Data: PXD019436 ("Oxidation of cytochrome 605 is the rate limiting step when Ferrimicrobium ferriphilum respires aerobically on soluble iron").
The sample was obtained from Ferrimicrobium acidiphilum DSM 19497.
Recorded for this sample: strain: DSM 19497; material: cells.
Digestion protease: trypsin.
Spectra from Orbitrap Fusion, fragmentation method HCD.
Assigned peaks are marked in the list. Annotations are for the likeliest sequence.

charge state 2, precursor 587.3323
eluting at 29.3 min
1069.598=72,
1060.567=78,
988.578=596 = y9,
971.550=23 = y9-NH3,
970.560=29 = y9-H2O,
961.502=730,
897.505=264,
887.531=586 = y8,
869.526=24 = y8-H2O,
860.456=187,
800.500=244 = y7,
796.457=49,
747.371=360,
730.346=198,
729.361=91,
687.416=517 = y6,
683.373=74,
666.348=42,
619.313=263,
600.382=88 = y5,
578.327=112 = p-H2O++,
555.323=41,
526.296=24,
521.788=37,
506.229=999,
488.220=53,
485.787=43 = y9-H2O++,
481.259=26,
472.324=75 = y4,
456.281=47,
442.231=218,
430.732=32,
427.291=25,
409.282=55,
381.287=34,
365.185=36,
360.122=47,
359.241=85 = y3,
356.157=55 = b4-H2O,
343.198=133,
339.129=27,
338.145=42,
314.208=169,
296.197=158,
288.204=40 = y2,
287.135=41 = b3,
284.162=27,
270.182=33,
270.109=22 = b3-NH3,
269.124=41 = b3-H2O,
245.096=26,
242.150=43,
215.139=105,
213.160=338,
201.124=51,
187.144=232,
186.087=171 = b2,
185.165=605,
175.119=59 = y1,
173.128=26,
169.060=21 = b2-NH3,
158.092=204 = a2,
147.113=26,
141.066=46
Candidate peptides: {"NATSLSQLALR": "85%"}
PTMs: none
Monoisotopic mass: 1172.6513 Da
Precursor error: -1.1 ppm
Bonds covered: 9 of 10
Order not fixed by the main ion series: N1-A2